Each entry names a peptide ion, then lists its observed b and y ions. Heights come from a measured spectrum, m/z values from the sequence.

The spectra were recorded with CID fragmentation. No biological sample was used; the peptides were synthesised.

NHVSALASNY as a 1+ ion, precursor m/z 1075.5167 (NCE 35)
351.178 | 140 <b3>;
438.210 | 70 <b4>;
509.247 | 200 <b5>;
567.277 | 20 <y5>;
622.331 | 769 <b6>;
638.314 | 10 <y6>;
693.368 | 999 <b7>;
725.346 | 100 <y7>;
780.400 | 500 <b8>;
824.415 | 140 <y8>;
894.443 | 619 <b9>;
961.474 | 130 <y9>

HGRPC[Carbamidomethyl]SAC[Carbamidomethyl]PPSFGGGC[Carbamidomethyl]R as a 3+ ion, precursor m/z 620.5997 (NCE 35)
327.145 | 10 <y6++>;
348.156 | 20 <b6++>;
351.189 | 20 <b3>;
370.661 | 10 <y7++>;
383.674 | 60 <b7++>;
392.171 | 30 <y3>;
419.187 | 60 <y8++>;
448.242 | 20 <b4>;
449.193 | 130 <y4>;
463.690 | 410 <b8++>;
467.714 | 999 <y9++>;
506.214 | 120 <y5>;
512.216 | 170 <b9++>;
547.729 | 80 <y10++>;
560.742 | 30 <b10++>;
583.247 | 30 <y11++>;
604.258 | 100 <b11++>;
608.272 | 50 <b5>;
653.282 | 90 <y6>;
677.793 | 50 <b12++>;
695.304 | 10 <b6>;
706.303 | 40 <b13++>;
734.814 | 40 <b14++>;
740.314 | 70 <y7>;
755.305 | 30 <y14++>;
763.325 | 10 <b15++>;
766.341 | 80 <b7>;
833.356 | 50 <y15++>;
837.367 | 280 <y8>;
843.340 | 20 <b16++>;
861.867 | 160 <y16++>;
926.372 | 200 <b8>;
934.420 | 300 <y9>;
1094.451 | 40 <y10>

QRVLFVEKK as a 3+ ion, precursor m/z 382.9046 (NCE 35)
138.108 | 71 <y2++>;
147.113 | 143 <y1>;
249.163 | 125 <b4++>;
252.163 | 410 <y4++>;
275.208 | 482 <y2>;
285.167 | 232 <b2>;
322.698 | 268 <b5++>;
325.697 | 535 <y5++>;
372.232 | 196 <b6++>;
404.250 | 518 <y3>;
431.773 | 54 <y7++>;
436.753 | 143 <b7++>;
497.319 | 874 <b4>;
500.801 | 89 <b8++>;
503.319 | 999 <y4>;
509.824 | 482 <y8++>;
644.388 | 535 <b5>;
650.387 | 392 <y5>;
743.456 | 71 <b6>;
872.499 | 89 <b7>

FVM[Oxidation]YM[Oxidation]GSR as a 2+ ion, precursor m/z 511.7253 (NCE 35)
175.119 | 20 <y1>;
247.144 | 210 <b2>;
262.151 | 20 <y2>;
319.172 | 130 <y3>;
388.657 | 450 <y6++>;
394.180 | 320 <b3>;
438.191 | 140 <y7++>;
466.208 | 100 <y4>;
557.243 | 30 <b4>;
629.271 | 579 <y5>;
704.278 | 70 <b5>;
761.300 | 10 <b6>;
776.307 | 999 <y6>;
848.332 | 20 <b7>;
875.375 | 20 <y7>

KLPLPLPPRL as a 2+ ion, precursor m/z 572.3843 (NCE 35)
242.186 | 120 <b2>;
346.726 | 569 <y6++>;
403.268 | 50 <y7++>;
452.323 | 480 <b4>;
482.309 | 320 <y4>;
506.837 | 90 <b9++>;
508.337 | 539 <y9++>;
549.376 | 20 <b5>;
595.393 | 30 <y5>;
662.460 | 60 <b6>;
692.445 | 999 <y6>;
805.529 | 50 <y7>;
902.582 | 879 <y8>;
1015.666 | 80 <y9>

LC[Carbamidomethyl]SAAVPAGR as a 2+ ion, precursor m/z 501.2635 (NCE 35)
175.119 | 30 <y1>;
232.140 | 10 <y2>;
274.122 | 430 <b2>;
303.178 | 10 <y3>;
361.154 | 90 <b3>;
400.230 | 879 <y4>;
432.191 | 120 <b4>;
444.721 | 70 <y9++>;
570.336 | 240 <y6>;
602.297 | 460 <b6>;
641.373 | 210 <y7>;
699.349 | 10 <b7>;
728.405 | 999 <y8>

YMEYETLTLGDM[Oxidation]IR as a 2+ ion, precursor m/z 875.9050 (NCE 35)
288.203 | 30 <y2>;
295.111 | 20 <b2>;
411.213 | 10 <y7++>;
424.154 | 80 <b3>;
435.238 | 60 <y3>;
550.265 | 160 <y4>;
582.800 | 10 <y10++>;
587.217 | 40 <b4>;
607.287 | 999 <y5>;
716.260 | 80 <b5>;
720.371 | 410 <y6>;
728.853 | 40 <y12++>;
817.307 | 70 <b6>;
821.419 | 689 <y7>;
930.391 | 170 <b7>;
934.503 | 210 <y8>;
1031.439 | 100 <b8>;
1035.550 | 310 <y9>;
1144.523 | 170 <b9>;
1164.593 | 160 <y10>;
1201.545 | 60 <b10>;
1316.572 | 30 <b11>;
1327.656 | 110 <y11>;
1456.699 | 60 <y12>;
1463.607 | 20 <b12>;
1576.691 | 50 <b13>

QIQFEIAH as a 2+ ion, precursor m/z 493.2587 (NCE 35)
156.077 | 172 <y1>;
227.114 | 321 <y2>;
242.150 | 115 <b2>;
340.198 | 528 <y3>;
370.208 | 57 <b3>;
372.687 | 402 <y6++>;
429.229 | 34 <y7++>;
469.241 | 700 <y4>;
517.277 | 23 <b4>;
616.309 | 999 <y5>;
646.320 | 34 <b5>;
744.367 | 356 <y6>;
759.404 | 23 <b6>;
830.441 | 80 <b7>

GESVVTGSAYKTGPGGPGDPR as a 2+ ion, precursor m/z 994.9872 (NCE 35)
752.369 | 20 <y8>;
809.390 | 30 <y9>;
901.955 | 20 <y19++>;
910.438 | 40 <y10>;
951.442 | 10 <b10>;
1038.533 | 20 <y11>;
1180.584 | 30 <b12>;
1201.596 | 20 <y12>;
1237.606 | 20 <b13>;
1272.633 | 10 <y13>;
1416.687 | 20 <y15>;
1517.734 | 20 <y16>;
1717.803 | 999 <b19>

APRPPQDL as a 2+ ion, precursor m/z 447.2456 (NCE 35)
132.102 | 40 <y1>;
169.097 | 30 <b2>;
211.629 | 40 <b4++>;
247.129 | 420 <y2>;
260.156 | 10 <b5++>;
324.185 | 120 <b6++>;
325.198 | 320 <b3>;
375.187 | 20 <y3>;
381.698 | 999 <b7++>;
411.727 | 380 <y7++>;
422.251 | 30 <b4>;
472.240 | 20 <y4>;
519.304 | 10 <b5>;
569.293 | 410 <y5>;
647.362 | 719 <b6>;
725.394 | 90 <y6>;
762.389 | 210 <b7>;
822.447 | 20 <y7>

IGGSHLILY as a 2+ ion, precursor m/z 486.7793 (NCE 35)
171.113 | 10 <b2>;
182.081 | 460 <y1>;
295.165 | 460 <y2>;
339.700 | 50 <b7++>;
396.242 | 150 <b8++>;
408.249 | 20 <y3>;
452.225 | 30 <b5>;
521.333 | 10 <y4>;
565.309 | 70 <b6>;
678.393 | 749 <b7>;
791.477 | 999 <b8>;
802.446 | 40 <y7>;
859.467 | 70 <y8>